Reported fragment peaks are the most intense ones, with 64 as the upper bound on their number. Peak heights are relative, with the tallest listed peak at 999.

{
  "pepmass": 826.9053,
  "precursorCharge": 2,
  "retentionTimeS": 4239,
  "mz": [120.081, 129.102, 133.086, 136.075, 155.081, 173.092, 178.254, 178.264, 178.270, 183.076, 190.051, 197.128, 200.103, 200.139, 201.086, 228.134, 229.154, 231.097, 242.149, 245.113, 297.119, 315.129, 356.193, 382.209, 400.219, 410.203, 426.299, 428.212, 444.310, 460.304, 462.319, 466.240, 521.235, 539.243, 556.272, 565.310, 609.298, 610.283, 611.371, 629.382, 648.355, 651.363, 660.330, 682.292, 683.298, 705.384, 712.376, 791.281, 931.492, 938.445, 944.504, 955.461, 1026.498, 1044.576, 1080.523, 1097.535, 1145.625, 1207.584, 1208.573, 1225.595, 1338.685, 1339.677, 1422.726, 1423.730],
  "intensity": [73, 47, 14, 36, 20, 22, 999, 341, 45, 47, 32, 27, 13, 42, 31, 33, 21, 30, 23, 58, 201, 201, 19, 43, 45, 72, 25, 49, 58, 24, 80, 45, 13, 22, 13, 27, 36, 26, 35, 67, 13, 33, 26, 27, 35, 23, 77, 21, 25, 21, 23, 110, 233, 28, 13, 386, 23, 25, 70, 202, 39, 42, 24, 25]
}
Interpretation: EANLQAAQDFVRGFS (confidence 0.99)
PTMs: none; Monoisotopic mass: 1651.7954 Da; Error: +0.4 ppm; Bond coverage: 9 of 14; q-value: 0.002; Protein's organism: Homo sapiens; Observed mass: 1651.796 Da; Stretches of unproven order: E1-A2, Q8-D9, R12-S15
Ion assignments: 120.08 F immonium | 173.09 a2 | 183.08 b2-H2O | 200.10 int(QA) | 200.14 int(NL-CO) | 201.09 b2 | 228.13 int(NL) | 242.15 int(LQ) | 297.12 b3-H2O | 315.13 b3 | 356.19 int(NLQ) | 400.22 a4 | 410.20 b4-H2O | 428.21 b4 | 466.24 y4 | 539.24 b5-NH3 | 556.27 b5 | 565.31 y5 | 609.30 b6-H2O | 610.28 b6-NH3 | 712.38 y6 | 955.46 y8 | 1026.50 y9 | 1097.54 y10 | 1207.58 y11-H2O | 1208.57 y11-NH3 | 1225.60 y11 | 1338.69 y12

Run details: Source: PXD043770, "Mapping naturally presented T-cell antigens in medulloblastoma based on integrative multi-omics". The sample analysed here came from Homo sapiens. Sample details: material: brain tumor tissue; clinical group: medulloblastoma; extract: HLA class II immunoprecipitation (Tü39 and L243). Data were acquired on peptides that had not been treated with a protease. Spectra from Orbitrap Fusion Lumos, fragmentation method HCD.